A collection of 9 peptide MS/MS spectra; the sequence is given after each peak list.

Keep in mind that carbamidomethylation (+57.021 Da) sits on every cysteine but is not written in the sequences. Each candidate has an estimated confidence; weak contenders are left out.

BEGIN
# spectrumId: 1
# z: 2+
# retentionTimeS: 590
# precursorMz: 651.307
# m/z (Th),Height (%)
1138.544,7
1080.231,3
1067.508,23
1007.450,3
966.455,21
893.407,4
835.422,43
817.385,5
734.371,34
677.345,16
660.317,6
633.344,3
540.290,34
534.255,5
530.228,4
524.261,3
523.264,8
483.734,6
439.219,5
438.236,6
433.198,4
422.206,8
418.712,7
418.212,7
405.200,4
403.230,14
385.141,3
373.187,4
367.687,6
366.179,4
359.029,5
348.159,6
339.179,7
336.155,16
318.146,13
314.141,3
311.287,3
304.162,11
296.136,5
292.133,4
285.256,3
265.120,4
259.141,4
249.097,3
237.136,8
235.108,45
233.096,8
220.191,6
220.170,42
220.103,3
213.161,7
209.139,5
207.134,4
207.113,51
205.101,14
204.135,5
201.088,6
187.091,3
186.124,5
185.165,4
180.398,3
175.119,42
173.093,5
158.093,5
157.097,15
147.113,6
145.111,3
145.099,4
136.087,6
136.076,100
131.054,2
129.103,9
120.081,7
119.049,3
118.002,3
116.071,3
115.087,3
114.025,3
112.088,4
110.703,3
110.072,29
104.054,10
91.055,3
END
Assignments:
| m/z | ion |
|---|---|
| 104.054 | immonium M |
| 110.072 | immonium H |
| 112.088 | immonium R-NH3 |
| 136.076 | immonium Y |
| 145.099 | internal-AT-CO |
| 158.093 | y1-NH3+ |
| 173.093 | internal-AT |
| 175.119 | y1+ |
| 205.101 | internal-TM-CO |
| 207.113 | a2+ |
| 209.139 | internal-HV-CO |
| 233.096 | internal-TM |
| 235.108 | b2+ |
| 237.136 | internal-HV |
| 296.136 | internal-TGH |
| 304.162 | y2+ |
| 318.146 | b3-H2O+ |
| 336.155 | b3+ |
| 339.179 | y5++ |
| 366.179 | internal-HVE |
| 367.687 | y6++ |
| 403.230 | y3+ |
| 418.212 | y7++ |
| 418.712 | y7++ isotope |
| 433.198 | internal-TGHH |
| 483.734 | y8++ |
| 523.264 | y4-NH3+ |
| 534.255 | y9++ |
| 540.290 | y4+ |
| 660.317 | y5-NH3+ |
| 677.345 | y5+ |
| 734.371 | y6+ |
| 835.422 | y7+ |
| 966.455 | y8+ |
| 1067.508 | y9+ |
| 1138.544 | y10+ |
Likeliest peptide: YATMTGHHVER
ID confidence: 99%
Other candidates: n/a
PTMs: none; Bond coverage: 10 of 10; Stretches of unproven order: none

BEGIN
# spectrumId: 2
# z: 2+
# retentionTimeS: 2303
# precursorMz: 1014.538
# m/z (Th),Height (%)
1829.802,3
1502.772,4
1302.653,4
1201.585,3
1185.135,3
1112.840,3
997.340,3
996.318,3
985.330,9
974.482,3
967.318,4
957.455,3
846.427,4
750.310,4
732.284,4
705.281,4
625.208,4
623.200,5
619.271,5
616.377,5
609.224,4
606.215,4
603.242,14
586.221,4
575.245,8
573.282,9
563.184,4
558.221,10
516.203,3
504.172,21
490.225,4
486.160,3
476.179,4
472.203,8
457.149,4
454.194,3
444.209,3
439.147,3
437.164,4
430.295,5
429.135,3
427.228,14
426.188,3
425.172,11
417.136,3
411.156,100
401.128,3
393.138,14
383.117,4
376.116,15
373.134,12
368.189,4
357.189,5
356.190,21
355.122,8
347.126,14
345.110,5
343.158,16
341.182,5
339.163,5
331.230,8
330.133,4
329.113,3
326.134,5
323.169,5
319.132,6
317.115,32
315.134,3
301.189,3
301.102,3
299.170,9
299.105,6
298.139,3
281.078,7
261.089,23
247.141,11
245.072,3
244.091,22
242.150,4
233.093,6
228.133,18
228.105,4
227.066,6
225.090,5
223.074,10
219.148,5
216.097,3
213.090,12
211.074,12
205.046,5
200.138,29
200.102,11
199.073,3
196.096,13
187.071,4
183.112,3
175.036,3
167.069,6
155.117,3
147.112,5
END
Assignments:
| m/z | ion |
|---|---|
| 147.112 | y1+ |
| 200.138 | a2+ |
| 228.133 | b2+ |
| 331.230 | y3+ |
| 339.163 | b3-NH3+ |
| 356.190 | b3+ |
| 427.228 | b4+ |
| 430.295 | y4+ |
| 616.377 | y5+ |
| 846.427 | y7+ |
| 957.455 | y8-NH3+ |
| 974.482 | y8+ |
| 1302.653 | y11+ |
| 1502.772 | y13+ |
Likeliest peptide: NIQAVSLTNLQDDWVAIK
ID confidence: 99%
Other candidates: n/a
PTMs: none; Bond coverage: 11 of 17; Stretches of unproven order: N1-I2, S6-L7, T8-L10, A16-I17

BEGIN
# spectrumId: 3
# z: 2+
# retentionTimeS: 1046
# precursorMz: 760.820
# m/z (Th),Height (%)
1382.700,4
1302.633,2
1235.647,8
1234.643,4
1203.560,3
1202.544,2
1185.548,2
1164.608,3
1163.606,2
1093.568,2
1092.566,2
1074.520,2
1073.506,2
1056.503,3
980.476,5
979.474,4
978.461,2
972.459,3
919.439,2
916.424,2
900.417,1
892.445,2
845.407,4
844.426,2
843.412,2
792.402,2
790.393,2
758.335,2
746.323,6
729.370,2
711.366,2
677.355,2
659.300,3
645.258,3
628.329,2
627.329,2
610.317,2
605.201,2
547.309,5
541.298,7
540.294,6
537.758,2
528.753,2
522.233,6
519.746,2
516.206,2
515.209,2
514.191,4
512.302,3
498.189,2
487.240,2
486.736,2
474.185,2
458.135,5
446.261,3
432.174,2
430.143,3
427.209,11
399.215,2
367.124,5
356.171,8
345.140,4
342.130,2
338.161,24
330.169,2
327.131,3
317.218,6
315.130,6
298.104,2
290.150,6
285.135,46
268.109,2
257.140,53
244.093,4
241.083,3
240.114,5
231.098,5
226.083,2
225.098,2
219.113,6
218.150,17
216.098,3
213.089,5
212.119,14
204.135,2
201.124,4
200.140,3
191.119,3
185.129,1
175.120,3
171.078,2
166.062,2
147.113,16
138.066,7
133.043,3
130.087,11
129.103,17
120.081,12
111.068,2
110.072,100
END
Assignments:
| m/z | ion |
|---|---|
| 110.072 | immonium H |
| 120.081 | immonium F |
| 129.103 | y1-H2O+ |
| 130.087 | y1-NH3+ |
| 133.043 | immonium C(cam) |
| 147.113 | y1+ |
| 204.135 | y2+ |
| 213.089 | a2+ |
| 241.083 | b2+ |
| 298.104 | b3+ |
| 430.143 | a4+ |
| 458.135 | b4+ |
| 522.233 | y5+ |
| 605.201 | b5+ |
| 659.300 | y6+ |
| 746.323 | y7+ |
| 845.407 | y8+ |
| 916.424 | y9+ |
Likeliest peptide: (pyro)-QEGCFAVSHGCTGK
ID confidence: 99%
Other candidates: n/a
PTMs: cyclisation to pyroglutamate on the N-terminus; Bond coverage: 10 of 13; Stretches of unproven order: Q1-E2, G10-T12

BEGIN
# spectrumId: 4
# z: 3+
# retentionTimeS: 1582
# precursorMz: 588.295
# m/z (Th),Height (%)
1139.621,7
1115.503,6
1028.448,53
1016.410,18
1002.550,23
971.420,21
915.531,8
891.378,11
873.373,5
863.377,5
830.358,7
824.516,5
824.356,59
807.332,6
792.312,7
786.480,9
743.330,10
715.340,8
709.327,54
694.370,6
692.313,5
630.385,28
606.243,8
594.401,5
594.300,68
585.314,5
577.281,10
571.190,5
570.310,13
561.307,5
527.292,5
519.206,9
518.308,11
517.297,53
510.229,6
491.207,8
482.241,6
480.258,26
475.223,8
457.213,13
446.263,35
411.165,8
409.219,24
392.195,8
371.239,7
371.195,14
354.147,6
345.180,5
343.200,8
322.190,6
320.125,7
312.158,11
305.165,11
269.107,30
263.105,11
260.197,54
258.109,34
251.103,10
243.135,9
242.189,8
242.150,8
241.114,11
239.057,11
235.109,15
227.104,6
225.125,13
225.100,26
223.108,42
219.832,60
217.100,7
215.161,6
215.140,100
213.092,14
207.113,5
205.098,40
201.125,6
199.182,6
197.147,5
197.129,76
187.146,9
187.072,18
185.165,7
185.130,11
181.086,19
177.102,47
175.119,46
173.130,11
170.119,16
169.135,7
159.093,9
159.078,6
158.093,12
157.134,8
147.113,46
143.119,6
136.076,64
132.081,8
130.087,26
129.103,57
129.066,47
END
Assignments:
| m/z | ion |
|---|---|
| 129.103 | y1-H2O+ |
| 130.087 | y1-NH3+ |
| 136.076 | immonium Y |
| 147.113 | y1+ |
| 215.140 | a2+ |
| 225.125 | b2-H2O+ |
| 242.150 | internal-LAG |
| 242.189 | y2-H2O+ |
| 243.135 | b2+ |
| 258.109 | internal-AGE |
| 260.197 | y2+ |
| 312.158 | b3-H2O+ |
| 371.195 | internal-LAGE |
| 411.165 | internal-HSEG |
| 446.263 | y4+ |
| 475.223 | b4-H2O+ |
| 517.297 | y5+ |
| 519.206 | internal-SYMH |
| 561.307 | y11-H2O++ |
| 570.310 | y11++ |
| 630.385 | y6+ |
| 743.330 | b6-H2O+ |
| 786.480 | y8+ |
| 830.358 | b7-H2O+ |
| 915.531 | y9+ |
| 1002.550 | y10+ |
| 1016.410 | b9-H2O+ |
| 1115.503 | b10-H2O+ |
| 1139.621 | y11+ |
Likeliest peptide: EISYMHSEGVLAGELK
ID confidence: 99%
Other candidates: n/a
PTMs: none; Bond coverage: 10 of 15; Stretches of unproven order: E1-I2, S3-M5, G9-V10, G13-E14

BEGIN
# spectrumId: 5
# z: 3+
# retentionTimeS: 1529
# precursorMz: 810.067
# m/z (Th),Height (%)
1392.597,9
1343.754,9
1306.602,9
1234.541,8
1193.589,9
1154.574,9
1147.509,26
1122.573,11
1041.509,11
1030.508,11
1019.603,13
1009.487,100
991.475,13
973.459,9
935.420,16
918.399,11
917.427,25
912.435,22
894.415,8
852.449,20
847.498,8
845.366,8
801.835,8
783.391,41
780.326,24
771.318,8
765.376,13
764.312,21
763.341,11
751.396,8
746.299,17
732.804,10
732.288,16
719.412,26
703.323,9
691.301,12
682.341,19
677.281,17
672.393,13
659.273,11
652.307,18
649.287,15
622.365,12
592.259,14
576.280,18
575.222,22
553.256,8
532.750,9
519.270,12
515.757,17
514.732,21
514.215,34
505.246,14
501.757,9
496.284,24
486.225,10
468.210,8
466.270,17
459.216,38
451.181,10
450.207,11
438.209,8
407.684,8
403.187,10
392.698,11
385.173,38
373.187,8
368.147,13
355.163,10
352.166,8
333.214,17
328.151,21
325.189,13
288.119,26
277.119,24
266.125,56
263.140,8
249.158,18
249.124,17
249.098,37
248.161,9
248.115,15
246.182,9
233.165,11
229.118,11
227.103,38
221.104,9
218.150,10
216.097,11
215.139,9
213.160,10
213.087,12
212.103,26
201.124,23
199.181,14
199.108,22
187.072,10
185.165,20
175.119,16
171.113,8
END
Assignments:
| m/z | ion |
|---|---|
| 246.182 | y2+ |
| 248.115 | b2-H2O+ |
| 249.098 | b2-NH3+ |
| 266.125 | b2+ |
| 288.119 | b5++ |
| 328.151 | internal-PET |
| 333.214 | y3+ |
| 352.166 | b6++ |
| 385.173 | b3-H2O+ |
| 392.698 | b7-H2O++ |
| 403.187 | b3+ |
| 438.209 | internal-HGDK |
| 450.207 | b8-H2O++ |
| 451.181 | internal-TGEY |
| 459.216 | b8++ |
| 496.284 | y4+ |
| 505.246 | y9++ |
| 514.215 | internal-PETGE |
| 515.757 | b9++ |
| 575.222 | b5+ |
| 677.281 | internal-PETGEY |
| 682.341 | y6+ |
| 703.323 | b6+ |
| 765.376 | y7-H2O+ |
| 783.391 | y7+ |
| 894.415 | y8-H2O+ |
| 912.435 | y8+ |
| 917.427 | b8+ |
| 991.475 | y9-H2O+ |
| 1009.487 | y9+ |
| 1030.508 | b9+ |
| 1122.573 | y10+ |
| 1306.602 | b11+ |
Likeliest peptide: HQHGDKVDIFEIPETGEYSVK
ID confidence: 99%
Other candidates: n/a
PTMs: none; Bond coverage: 14 of 20; Stretches of unproven order: H1-Q2, G4-D5, V7-D8, F10-E11, G16-E17, V20-K21

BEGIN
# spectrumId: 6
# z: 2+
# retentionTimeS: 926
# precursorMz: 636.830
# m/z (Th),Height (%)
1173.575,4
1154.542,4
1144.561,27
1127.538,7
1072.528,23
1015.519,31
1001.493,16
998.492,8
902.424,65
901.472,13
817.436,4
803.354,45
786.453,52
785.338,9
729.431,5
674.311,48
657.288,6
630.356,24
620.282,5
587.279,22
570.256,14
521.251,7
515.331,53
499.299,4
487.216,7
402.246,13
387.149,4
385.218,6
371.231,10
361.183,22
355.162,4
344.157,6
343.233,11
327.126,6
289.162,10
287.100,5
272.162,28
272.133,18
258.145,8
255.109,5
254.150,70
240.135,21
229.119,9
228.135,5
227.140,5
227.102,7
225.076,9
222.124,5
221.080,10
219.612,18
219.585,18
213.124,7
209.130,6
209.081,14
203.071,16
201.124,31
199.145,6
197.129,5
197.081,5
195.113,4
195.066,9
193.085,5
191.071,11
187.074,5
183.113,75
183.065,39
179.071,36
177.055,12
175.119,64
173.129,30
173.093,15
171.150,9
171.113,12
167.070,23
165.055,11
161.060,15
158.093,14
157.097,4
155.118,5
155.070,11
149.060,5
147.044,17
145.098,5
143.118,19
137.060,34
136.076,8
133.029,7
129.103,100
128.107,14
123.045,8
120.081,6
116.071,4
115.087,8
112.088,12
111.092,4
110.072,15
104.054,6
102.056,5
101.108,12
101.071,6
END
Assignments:
| m/z | ion |
|---|---|
| 101.108 | a1+ |
| 102.056 | immonium E |
| 112.088 | immonium R-NH3 |
| 158.093 | y1-NH3+ |
| 175.119 | y1+ |
| 240.135 | b2-H2O+ |
| 258.145 | b2+ |
| 272.133 | y2-NH3+ |
| 287.100 | internal-NDG |
| 289.162 | y2+ |
| 355.162 | b3-NH3+ |
| 385.218 | y3-NH3+ |
| 387.149 | internal-DGVD |
| 402.246 | y3+ |
| 487.216 | b4+ |
| 515.331 | y4+ |
| 630.356 | y5+ |
| 729.431 | y6+ |
| 786.453 | y7+ |
| 901.472 | y8+ |
| 998.492 | y9-NH3+ |
| 1015.519 | y9+ |
| 1127.538 | y10-NH3+ |
| 1144.561 | y10+ |
Likeliest peptide: KENDGVDIINR
ID confidence: 99%
Other candidates: n/a
PTMs: none; Bond coverage: 10 of 10; Stretches of unproven order: none

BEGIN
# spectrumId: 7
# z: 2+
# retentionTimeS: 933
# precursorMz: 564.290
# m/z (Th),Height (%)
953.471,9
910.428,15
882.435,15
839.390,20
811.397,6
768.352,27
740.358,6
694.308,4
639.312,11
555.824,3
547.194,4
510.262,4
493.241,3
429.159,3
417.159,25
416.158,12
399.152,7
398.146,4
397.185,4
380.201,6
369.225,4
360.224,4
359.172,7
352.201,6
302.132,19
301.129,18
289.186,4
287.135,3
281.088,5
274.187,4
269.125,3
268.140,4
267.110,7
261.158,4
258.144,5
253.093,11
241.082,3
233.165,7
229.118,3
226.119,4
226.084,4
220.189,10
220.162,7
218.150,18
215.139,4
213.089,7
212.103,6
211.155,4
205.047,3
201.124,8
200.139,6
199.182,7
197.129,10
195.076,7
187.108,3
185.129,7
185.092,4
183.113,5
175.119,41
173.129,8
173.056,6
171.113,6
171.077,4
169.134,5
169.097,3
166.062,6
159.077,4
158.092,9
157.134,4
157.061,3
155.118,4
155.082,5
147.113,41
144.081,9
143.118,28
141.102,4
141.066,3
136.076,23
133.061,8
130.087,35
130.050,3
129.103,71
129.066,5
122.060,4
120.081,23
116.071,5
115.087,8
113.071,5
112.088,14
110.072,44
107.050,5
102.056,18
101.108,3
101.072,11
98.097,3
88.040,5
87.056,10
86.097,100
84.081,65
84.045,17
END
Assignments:
| m/z | ion |
|---|---|
| 84.045 | a1+ |
| 84.081 | immonium K-NH3 |
| 86.097 | immonium L/I |
| 101.072 | immonium Q |
| 101.108 | immonium K |
| 102.056 | immonium E |
| 112.088 | immonium R-NH3 |
| 129.103 | y1-H2O+ |
| 130.087 | y1-NH3+ |
| 147.113 | y1+ |
| 200.139 | y2-H2O+ |
| 201.124 | y2-NH3+ |
| 218.150 | y2+ |
| 268.140 | b2+ |
| 289.186 | y3+ |
| 360.224 | y4+ |
| 397.185 | b3+ |
| 493.241 | b4-NH3+ |
| 510.262 | b4+ |
| 639.312 | b5+ |
| 740.358 | a6+ |
| 768.352 | b6+ |
| 811.397 | a7+ |
| 839.390 | b7+ |
| 882.435 | a8+ |
| 910.428 | b8+ |
Likeliest peptide: (pyro)-QREIEEAAAK
ID confidence: 99%
Other candidates: n/a
PTMs: cyclisation to pyroglutamate on the N-terminus; Bond coverage: 8 of 9; Stretches of unproven order: Q1-R2

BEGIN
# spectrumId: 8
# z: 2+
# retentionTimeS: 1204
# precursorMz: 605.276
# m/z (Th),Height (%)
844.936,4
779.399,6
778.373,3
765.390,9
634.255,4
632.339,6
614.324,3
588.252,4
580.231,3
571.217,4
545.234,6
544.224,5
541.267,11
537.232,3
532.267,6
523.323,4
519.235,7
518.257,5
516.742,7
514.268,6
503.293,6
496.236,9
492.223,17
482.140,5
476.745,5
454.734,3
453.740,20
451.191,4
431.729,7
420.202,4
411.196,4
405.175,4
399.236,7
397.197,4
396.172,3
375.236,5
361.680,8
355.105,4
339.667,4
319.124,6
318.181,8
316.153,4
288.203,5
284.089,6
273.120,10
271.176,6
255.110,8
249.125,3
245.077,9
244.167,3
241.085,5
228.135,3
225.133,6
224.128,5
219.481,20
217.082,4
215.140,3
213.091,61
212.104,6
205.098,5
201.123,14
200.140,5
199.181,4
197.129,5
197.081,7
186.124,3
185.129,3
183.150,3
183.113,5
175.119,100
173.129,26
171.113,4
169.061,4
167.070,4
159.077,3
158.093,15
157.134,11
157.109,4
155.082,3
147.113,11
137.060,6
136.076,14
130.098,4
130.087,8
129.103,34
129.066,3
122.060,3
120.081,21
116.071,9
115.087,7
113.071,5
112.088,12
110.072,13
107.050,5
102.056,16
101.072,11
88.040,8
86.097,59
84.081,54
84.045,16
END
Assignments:
| m/z | ion |
|---|---|
| 84.045 | immonium E-H2O |
| 86.097 | immonium L/I |
| 88.040 | immonium D |
| 101.072 | immonium Q |
| 102.056 | a1+ |
| 112.088 | immonium R-NH3 |
| 120.081 | immonium F |
| 157.109 | y1-H2O+ |
| 158.093 | y1-NH3+ |
| 159.077 | a2+ |
| 169.061 | b2-H2O+ |
| 175.119 | y1+ |
| 271.176 | y2-NH3+ |
| 284.089 | b3-H2O+ |
| 288.203 | y2+ |
| 375.236 | y3+ |
| 405.175 | internal-FEQ |
| 454.734 | y7++ |
| 503.293 | y4+ |
| 614.324 | y5-H2O+ |
| 632.339 | y5+ |
| 779.399 | y6+ |
Likeliest peptide: EGDEFEQSLR
ID confidence: 99%
Other candidates: n/a
PTMs: none; Bond coverage: 7 of 9; Stretches of unproven order: E1-D3

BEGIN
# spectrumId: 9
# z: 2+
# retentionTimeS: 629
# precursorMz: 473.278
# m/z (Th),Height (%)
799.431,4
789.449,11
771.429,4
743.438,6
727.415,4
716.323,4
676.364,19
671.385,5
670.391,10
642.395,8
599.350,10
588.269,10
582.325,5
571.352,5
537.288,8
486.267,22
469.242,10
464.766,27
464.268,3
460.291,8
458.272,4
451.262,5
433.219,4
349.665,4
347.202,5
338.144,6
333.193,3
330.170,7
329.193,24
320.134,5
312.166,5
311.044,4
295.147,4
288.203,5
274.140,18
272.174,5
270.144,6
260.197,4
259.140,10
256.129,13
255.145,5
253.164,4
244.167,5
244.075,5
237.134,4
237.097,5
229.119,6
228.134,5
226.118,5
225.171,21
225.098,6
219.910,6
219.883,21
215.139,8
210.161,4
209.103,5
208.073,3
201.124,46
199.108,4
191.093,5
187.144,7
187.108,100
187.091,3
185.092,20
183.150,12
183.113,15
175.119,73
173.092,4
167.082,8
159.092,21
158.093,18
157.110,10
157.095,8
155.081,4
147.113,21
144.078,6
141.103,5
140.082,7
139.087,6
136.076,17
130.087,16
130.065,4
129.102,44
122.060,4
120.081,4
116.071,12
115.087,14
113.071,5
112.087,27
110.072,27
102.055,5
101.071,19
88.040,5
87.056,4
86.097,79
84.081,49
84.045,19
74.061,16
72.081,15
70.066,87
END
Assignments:
| m/z | ion |
|---|---|
| 74.061 | immonium T |
| 84.045 | immonium E-H2O |
| 86.097 | immonium L/I |
| 102.055 | immonium E |
| 112.087 | immonium R-NH3 |
| 157.110 | y1-H2O+ |
| 158.093 | y1-NH3+ |
| 175.119 | y1+ |
| 253.164 | b2-NH3+ |
| 259.140 | y2-NH3+ |
| 329.193 | y3-H2O+ |
| 330.170 | y6-NH3++ |
| 347.202 | y3+ |
| 458.272 | a4+ |
| 460.291 | y4+ |
| 464.268 | parent-H2O++ |
| 464.766 | parent-NH3++ |
| 469.242 | b4-NH3+ |
| 486.267 | b4+ |
| 582.325 | b5-NH3+ |
| 599.350 | b5+ |
| 642.395 | a6+ |
| 670.391 | b6+ |
| 676.364 | y6+ |
| 743.438 | a7+ |
| 771.429 | b7+ |
| 789.449 | y7+ |
Likeliest peptide: RISEIATR
ID confidence: 99%
Other candidates: n/a
PTMs: none; Bond coverage: 6 of 7; Stretches of unproven order: S3-E4

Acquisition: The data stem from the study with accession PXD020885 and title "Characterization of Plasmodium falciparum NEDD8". Derived from Saccharomyces cerevisiae. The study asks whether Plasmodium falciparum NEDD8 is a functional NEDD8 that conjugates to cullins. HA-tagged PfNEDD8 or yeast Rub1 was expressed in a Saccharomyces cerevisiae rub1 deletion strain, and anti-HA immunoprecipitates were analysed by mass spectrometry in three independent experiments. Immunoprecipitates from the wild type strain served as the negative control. Conditions of this sample: strain: BY4741; material: anti-HA immunoprecipitate of cell lysate; genotype: rub1 deletion expressing HA-tagged P. falciparum NEDD8; treatment: anti-HA immunoprecipitation; medium: YPD; extract: in-gel tryptic digest. Proteins were proteolysed with trypsin. The fragmentation method was HCD, and the measurements were made on Q Exactive HF.